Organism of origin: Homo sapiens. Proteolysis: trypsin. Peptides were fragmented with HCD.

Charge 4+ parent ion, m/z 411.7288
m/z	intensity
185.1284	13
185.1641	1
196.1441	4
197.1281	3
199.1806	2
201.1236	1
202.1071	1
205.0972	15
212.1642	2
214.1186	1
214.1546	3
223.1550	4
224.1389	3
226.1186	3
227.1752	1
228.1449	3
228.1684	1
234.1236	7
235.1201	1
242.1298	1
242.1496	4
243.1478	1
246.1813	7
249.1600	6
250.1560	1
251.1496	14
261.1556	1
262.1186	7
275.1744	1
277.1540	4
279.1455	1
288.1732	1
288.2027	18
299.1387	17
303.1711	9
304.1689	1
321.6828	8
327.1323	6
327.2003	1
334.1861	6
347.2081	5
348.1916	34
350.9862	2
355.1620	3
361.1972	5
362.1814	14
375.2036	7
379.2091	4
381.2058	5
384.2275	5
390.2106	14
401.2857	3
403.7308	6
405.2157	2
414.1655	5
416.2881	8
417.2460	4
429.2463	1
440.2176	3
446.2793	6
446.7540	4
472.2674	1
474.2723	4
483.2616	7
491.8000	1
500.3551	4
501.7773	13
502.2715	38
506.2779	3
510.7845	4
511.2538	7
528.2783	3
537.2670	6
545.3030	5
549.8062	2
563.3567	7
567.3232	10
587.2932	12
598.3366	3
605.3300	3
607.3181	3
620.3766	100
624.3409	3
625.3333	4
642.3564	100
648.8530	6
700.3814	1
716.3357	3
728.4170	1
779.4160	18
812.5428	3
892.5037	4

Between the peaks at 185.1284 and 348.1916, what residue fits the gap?
The peaks are 163.0632 apart, matching tyrosine (Y) with residue mass 163.0633.

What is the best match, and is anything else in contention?
ALYYLQIHPQELR
Confidence in the match: 99%
Next best: none close

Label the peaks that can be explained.
y5+ 642.3564
y8-NH3++ 502.2715
b3+ 348.1916
y2+ 288.2027
y6+ 779.4160
YY-CO internal 299.1387
y6++ 390.2106
IH internal 251.1496
b8++ 501.7773
b2+ 185.1284
y9++ 567.3232
y5++ 321.6828
a4+ 483.2616
b4+ 511.2538
LY-CO internal 249.1600
y10++ 648.8530
YY internal 327.1323
y6-H2O++ 381.2058
y4+ 545.3030
y7++ 446.7540
y7+ 892.5037
y8++ 510.7845
y3+ 417.2460
y5-NH3+ 625.3333
IH-CO internal 223.1550
QIH internal 379.2091
LY internal 277.1540
LQ internal 242.1496
PQE internal 355.1620
b5+ 624.3409
LYY internal 440.2176
b10-H2O++ 605.3300
LQ-CO internal 214.1546
y4-NH3+ 528.2783
PQ internal 226.1186
YLQ internal 405.2157
HP internal 235.1201

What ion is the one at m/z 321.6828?
The ion y5++ accounts for m/z 321.6828: the last 5 residues (PQELR), charge 2+.

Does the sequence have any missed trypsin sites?
No.